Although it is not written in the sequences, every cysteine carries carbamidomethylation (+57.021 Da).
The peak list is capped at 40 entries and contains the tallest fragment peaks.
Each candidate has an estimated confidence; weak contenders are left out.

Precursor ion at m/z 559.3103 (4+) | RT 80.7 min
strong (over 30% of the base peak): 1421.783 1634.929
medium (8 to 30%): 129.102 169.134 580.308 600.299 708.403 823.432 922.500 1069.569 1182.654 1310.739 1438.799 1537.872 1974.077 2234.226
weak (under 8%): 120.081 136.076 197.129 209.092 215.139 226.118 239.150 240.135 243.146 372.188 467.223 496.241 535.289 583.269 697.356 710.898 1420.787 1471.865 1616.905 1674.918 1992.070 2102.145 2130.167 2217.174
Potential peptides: {"NKELDPVQKLFVDKIREY": "99%"}
PTMs: none; Formula: C102H164N26O30; Calculated mass: 2233.2107 Da; Share of listed intensity explained: 85%; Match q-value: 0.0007; Stretches of unproven order: N1-K2, L4-D5, R16-Y18
Explained peaks: 120.081 is immonium F, 136.076 is immonium Y, 169.134 is internal PV-CO, 197.129 is internal PV, 226.118 is b2-NH3, 243.146 is b2, 372.188 is b3, 467.223 is y3, 535.289 is y8++, 580.308 is y4, 583.269 is b5-NH3, 600.299 is b5, 697.356 is b6, 708.403 is y5, 710.898 is y11-H2O++, 823.432 is y6, 922.500 is y7, 1069.569 is y8, 1182.654 is y9, 1310.739 is y10, 1420.787 is y11-H2O, 1421.783 is y11-NH3, 1438.799 is y11, 1537.872 is y12, 1616.905 is y13-H2O, 1634.929 is y13, 1974.077 is y16-H2O, 1992.070 is y16, 2234.226 is p

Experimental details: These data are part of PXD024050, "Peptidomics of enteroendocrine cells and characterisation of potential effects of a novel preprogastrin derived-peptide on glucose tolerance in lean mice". Species: Mus musculus. The peptides went into the measurement without being digested by a protease. Acquisition was done on Q Exactive.